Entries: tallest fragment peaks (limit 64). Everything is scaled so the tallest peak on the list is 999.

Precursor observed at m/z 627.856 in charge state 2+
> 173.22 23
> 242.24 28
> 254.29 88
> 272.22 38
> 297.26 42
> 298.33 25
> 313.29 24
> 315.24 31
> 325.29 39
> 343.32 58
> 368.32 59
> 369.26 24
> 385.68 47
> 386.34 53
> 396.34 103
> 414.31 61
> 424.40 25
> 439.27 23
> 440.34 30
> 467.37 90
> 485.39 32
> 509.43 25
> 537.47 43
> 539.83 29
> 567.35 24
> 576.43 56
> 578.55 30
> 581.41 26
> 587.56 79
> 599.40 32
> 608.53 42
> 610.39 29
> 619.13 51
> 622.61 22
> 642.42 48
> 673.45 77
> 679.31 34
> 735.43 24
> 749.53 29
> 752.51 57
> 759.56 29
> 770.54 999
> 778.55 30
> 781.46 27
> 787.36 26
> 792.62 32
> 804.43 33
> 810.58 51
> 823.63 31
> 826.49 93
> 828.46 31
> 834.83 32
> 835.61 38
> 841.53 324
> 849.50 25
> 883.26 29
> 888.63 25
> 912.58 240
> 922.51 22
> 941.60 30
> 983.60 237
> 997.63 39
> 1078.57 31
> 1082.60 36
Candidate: ATVAAAPPTGALSK
Conf.: near certain, 99%
Molecular formula: C55H95N15O18; Intensity explained: 62%; Bond coverage: 7 of 13; Measured neutral mass: 1253.697 Da; Order not shown by the fragments: A1-T2, T9-K14
Ion assignments: y6 at 576.43, y7 at 673.45, y8 at 770.54, y9 at 841.53, y10 at 912.58, y11 at 983.60, y12 at 1082.60, b2 at 173.22, b3 at 272.22, b4 at 343.32, b5 at 414.31, b6 at 485.39, b3-H2O at 254.29, b4-H2O at 325.29, b5-H2O at 396.34, b6-H2O at 467.37, a4 at 315.24, a5 at 386.34

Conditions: Sample details: run type: fraction series; organism: Candidatus Nanohaloarchaeum antarcticus with Halorubrum lacusprofundi (enrichment co-culture); material: cells (whole cell protein extract); extract: SDS-PAGE gel slice, in-gel trypsin digest; fraction: gel slice below 52 kDa. Enzyme: trypsin. Data acquired on Orbitrap Fusion Lumos. Low-resolution MS/MS; allow 0.5 m/z on fragment masses.